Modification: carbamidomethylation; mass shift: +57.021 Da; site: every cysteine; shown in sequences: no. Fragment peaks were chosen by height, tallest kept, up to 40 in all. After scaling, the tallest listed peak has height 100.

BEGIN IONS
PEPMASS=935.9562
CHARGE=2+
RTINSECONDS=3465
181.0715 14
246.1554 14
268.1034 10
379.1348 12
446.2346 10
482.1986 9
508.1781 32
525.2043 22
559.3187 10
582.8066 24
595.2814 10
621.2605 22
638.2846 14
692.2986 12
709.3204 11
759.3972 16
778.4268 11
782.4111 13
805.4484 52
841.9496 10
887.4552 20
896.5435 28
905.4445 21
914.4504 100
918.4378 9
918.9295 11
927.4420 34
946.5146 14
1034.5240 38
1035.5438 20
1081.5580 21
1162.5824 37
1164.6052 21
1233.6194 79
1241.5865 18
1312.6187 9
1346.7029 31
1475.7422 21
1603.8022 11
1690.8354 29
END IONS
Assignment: [Carbamyl]-HSQEIAQFQAELAEAR
Probability: 99%
Modified residues: carbamylation on the N-terminus
Chemical formula: C79H123N25O28
Monoisotopic mass: 1869.8969 Da
Precursor mass error: +0.5 ppm
Observed mass: 1869.898 Da
Order not fixed by the main ion series: A10-E11, A13-E14, A15-R16
Peaks accounted for:
y2 246.1554
y4 446.2346
y5 559.3187
y7 759.3972
y8 887.4552
y9 1034.5240
y10 1162.5824
y11 1233.6194
y12 1346.7029
y13 1475.7422
y14 1603.8022
y15 1690.8354
b1 181.0715
b2 268.1034
b4 525.2043
b5 638.2846
b6 709.3204
b3-NH3 379.1348
b4-NH3 508.1781
b5-NH3 621.2605
b6-NH3 692.2986
p-NH3++ 927.4420

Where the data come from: The origin of the sample is Homo sapiens. The proteins underwent trypsin digestion. Fragmentation = HCD.